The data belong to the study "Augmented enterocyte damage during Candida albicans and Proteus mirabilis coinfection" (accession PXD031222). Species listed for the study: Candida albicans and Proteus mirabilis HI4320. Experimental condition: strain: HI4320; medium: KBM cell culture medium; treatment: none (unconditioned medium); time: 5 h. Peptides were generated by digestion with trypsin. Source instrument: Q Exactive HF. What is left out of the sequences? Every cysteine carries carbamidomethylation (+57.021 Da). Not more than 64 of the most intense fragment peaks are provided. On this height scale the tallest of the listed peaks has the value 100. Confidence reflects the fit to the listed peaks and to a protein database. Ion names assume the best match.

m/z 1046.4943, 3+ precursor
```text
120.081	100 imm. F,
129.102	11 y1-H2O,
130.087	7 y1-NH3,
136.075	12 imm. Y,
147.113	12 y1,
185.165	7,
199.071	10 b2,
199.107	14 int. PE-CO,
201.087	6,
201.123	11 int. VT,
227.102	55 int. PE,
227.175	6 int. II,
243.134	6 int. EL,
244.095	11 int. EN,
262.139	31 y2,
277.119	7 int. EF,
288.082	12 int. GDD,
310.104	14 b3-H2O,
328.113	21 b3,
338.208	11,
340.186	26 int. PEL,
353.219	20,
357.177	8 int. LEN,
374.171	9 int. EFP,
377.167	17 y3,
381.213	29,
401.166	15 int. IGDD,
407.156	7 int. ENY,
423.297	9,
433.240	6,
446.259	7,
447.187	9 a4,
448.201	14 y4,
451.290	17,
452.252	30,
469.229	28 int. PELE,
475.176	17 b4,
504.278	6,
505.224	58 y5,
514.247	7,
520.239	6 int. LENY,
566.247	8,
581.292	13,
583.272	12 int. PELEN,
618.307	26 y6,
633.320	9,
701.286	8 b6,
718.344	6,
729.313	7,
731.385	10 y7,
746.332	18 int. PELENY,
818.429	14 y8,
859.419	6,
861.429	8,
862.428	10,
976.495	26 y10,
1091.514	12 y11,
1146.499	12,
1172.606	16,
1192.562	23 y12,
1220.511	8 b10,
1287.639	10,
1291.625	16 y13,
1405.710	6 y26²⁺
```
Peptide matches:
1) [-17.0265]-QSEFPELENYIGDDIIVTDGTSLLGADDK - firm
Modified residues: cyclisation to pyroglutamate on the N-terminus
Mass error: -0.0 ppm
Intensity explained: 74%
Protein's organism: Proteus mirabilis
Measured neutral mass: 3136.461 Da